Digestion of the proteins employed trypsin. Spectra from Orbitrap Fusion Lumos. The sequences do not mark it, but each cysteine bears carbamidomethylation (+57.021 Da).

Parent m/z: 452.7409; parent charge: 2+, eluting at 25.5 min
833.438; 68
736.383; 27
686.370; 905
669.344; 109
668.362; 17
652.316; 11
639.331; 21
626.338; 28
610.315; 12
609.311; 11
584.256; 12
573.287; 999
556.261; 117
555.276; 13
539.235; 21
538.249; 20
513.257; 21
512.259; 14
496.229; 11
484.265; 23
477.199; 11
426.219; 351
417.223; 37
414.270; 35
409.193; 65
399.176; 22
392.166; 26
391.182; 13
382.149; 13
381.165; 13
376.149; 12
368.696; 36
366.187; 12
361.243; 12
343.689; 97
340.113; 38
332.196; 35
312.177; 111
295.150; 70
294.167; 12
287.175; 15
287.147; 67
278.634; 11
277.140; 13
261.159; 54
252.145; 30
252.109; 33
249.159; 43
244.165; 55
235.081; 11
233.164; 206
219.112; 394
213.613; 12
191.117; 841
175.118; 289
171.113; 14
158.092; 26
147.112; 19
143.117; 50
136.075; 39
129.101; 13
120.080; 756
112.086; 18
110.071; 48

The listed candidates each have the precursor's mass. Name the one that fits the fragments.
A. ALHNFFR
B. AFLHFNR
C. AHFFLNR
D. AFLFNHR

(D)
Count of matched b and y ions: 3 for A, 9 for B, 3 for C and 11 for D.

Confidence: 99%
Annotated peaks:
175.118,y1 +R
312.177,y2 +H
426.219,y3 +N
573.287,y4 +F
287.147,y4^2
686.370,y5 +L
343.689,y5^2
833.438,y6 +F
417.223,y6^2
219.112,b2 +AF
332.196,b3 +L
158.092,y1-NH3
294.167,y2-H2O
295.150,y2-NH3
409.193,y3-NH3
555.276,y4-H2O
556.261,y4-NH3
278.634,y4-NH3^2
669.344,y5-NH3
191.117,a2
233.164,internal FL-CO
252.109,internal NH
261.159,internal FL
399.176,internal FNH
512.259,internal LFNH
110.071,imm. H
112.086,imm. R-NH3
120.080,imm. F